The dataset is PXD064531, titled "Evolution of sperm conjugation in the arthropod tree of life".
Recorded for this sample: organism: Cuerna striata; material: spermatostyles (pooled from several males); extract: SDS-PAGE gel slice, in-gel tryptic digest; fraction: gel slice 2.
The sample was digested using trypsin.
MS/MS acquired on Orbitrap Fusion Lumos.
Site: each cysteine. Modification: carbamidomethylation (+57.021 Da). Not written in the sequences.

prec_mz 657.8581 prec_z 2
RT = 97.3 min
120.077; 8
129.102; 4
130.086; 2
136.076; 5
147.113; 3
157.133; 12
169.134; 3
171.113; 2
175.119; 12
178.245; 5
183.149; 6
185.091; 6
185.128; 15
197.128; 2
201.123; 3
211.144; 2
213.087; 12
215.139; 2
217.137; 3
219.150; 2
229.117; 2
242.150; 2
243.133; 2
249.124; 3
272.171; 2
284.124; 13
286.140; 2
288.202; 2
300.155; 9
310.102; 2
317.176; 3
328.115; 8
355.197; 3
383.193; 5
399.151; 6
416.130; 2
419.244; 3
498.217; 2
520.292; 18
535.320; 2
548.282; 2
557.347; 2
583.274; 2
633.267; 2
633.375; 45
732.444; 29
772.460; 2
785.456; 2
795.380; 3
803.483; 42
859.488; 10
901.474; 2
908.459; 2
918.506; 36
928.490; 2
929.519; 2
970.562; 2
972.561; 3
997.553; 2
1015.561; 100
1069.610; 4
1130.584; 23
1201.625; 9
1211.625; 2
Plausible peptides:
1) LADPDAVLTMLR (firm)
Precursor mass error: +0.2 ppm | Observed mass: 1313.702 Da | Order not shown by the fragments: none
Labelled peaks: a2 at 157.133, internal AV at 171.113, y1 at 175.119, internal DP-CO at 185.091, b2 at 185.128, internal LT-H2O at 197.128, internal DP at 213.087, internal LT at 215.139, internal ADP at 284.124, internal DAV at 286.140, y2 at 288.202, b3 at 300.155, internal DPD at 328.115, internal PDAV at 383.193, internal ADPD at 399.151, y3 at 419.244, y4 at 520.292, b6 at 583.274, y5 at 633.375, y6 at 732.444, y7 at 803.483, y8-NH3 at 901.474, y8 at 918.506, y9-H2O at 997.553, y9 at 1015.561, y10 at 1130.584, y11 at 1201.625